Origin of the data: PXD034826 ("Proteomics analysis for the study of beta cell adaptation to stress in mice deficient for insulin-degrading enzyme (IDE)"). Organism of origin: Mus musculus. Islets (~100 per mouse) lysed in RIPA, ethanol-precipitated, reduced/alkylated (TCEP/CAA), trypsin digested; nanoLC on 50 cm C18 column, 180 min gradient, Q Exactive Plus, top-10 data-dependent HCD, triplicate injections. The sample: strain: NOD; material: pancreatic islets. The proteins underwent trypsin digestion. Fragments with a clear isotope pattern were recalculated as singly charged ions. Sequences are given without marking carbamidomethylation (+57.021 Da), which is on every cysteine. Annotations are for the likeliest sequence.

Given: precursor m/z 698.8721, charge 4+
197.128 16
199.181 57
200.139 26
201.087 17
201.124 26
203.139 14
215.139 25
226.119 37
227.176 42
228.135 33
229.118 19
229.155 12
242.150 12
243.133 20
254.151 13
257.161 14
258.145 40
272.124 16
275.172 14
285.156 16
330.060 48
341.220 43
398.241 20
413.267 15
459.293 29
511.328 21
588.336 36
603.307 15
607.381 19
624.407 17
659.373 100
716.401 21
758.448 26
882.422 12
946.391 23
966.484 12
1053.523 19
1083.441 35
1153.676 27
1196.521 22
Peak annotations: -
Possible sequences: no reliable match
Neutral mass: 2791.459 Da